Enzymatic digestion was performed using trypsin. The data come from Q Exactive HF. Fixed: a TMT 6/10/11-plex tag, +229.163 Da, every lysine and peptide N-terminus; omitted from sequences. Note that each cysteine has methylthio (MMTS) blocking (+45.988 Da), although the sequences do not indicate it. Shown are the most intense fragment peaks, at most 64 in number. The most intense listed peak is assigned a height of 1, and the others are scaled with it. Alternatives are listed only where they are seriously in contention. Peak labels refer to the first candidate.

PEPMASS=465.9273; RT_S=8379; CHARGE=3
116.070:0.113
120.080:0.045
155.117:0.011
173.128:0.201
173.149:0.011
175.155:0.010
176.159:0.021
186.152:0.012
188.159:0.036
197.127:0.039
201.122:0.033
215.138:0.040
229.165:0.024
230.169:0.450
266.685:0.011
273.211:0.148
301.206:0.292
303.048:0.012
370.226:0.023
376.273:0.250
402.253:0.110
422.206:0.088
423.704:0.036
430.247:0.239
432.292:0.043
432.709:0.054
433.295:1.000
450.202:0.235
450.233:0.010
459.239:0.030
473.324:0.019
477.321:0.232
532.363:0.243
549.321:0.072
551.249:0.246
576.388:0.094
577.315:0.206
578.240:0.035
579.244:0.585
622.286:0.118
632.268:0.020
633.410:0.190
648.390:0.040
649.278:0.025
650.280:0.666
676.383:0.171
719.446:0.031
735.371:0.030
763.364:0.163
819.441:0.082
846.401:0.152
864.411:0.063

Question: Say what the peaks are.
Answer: 376.273 y1 +K; 433.295 y2 +G; 532.363 y3 +V; 266.685 y3²⁺; 633.410 y4 +T; 301.206 b1 +A; 450.202 b2 +C; 579.244 b3 +E; 650.280 b4 +A; 763.364 b5 +I; 864.411 b6 +T; 632.268 b4-H2O; 846.401 b6-H2O; 273.211 a1; 422.206 a2; 551.249 a3; 622.286 a4; 735.371 a5; 173.128 TV-CO internal; 197.127 IT-H2O internal; 201.122 TV internal; 215.138 IT internal; 230.169 whole tag

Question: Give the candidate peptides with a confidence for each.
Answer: ACEAITVGK, very strong, 99%

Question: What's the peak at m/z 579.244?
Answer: The peak at m/z 579.244 is assigned to b3, which represents the first 3 residues (ACE), charge 1+.

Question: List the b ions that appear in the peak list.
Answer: b1, b2, b3, b4, b5 and b6.

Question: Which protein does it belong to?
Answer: Guanine nucleotide-binding protein-like 1 (Gnl1, P36916, Mus musculus), residues 293 to 301; number of other genes with the same peptide: 1.

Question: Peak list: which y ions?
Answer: y1, y2, y3 and y4.